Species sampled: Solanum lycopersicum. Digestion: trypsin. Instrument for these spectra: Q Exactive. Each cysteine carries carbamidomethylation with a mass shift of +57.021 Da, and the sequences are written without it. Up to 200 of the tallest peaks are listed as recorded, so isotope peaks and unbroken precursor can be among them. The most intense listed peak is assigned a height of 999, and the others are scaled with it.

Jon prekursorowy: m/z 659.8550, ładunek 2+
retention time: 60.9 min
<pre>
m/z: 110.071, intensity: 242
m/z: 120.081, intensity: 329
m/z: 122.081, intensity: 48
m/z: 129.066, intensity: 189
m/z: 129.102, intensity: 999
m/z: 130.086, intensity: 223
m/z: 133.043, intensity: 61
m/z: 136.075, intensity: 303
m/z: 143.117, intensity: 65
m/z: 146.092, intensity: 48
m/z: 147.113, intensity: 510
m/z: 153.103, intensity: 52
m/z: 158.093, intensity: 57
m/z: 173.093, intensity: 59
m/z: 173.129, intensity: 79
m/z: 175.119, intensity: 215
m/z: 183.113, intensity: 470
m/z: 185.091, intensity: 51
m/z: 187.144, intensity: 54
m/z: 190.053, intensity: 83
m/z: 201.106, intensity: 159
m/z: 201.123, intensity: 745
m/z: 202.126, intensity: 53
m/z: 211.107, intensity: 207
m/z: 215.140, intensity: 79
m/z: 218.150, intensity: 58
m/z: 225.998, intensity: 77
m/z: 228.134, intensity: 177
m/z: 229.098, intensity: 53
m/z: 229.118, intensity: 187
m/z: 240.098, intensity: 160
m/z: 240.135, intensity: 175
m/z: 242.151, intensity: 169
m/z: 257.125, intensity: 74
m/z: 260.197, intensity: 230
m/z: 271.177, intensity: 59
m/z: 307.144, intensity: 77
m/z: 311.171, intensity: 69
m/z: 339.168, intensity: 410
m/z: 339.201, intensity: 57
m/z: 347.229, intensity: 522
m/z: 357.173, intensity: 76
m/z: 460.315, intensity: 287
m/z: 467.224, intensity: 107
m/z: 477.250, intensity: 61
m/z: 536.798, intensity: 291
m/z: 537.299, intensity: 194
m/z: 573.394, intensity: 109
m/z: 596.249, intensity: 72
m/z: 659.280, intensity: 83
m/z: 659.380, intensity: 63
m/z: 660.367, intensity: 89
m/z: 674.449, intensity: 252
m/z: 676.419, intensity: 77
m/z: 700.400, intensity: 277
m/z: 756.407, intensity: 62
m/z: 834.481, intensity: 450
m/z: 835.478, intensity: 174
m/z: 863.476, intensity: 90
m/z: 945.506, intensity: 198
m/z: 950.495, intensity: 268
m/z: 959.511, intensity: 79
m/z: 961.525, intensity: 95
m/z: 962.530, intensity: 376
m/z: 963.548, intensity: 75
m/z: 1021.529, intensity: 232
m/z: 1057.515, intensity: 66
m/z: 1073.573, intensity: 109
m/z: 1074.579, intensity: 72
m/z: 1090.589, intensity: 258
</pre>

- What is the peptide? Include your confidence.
  EVQQCTLLSIK
Reliability: very strong, 99%

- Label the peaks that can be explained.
  - y1-H2O, 129.102
- y1-NH3, 130.086
- immonium C(cam), 133.043
- y1, 147.113
- internal TL-CO, 187.144
- a2, 201.123
- a2 iso1, 202.126
- b2-H2O, 211.107
- internal TL, 215.140
- internal VQ, 228.134
- b2, 229.118
- internal QQ, 257.125
- y2, 260.197
- b3-H2O, 339.168
- y3, 347.229
- b3, 357.173
- y4, 460.315
- b4-H2O, 467.224
- y9-H2O++, 536.798
- y9-H2O++ iso1, 537.299
- y5, 573.394
- y6, 674.449
- y7, 834.481
- y7 iso1, 835.478
- y8-NH3, 945.506
- y8, 962.530
- y9-NH3, 1073.573
- y9-NH3 iso1, 1074.579
- y9, 1090.589

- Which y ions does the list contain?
  y1, y2, y3, y4, y5, y6, y7, y8 and y9.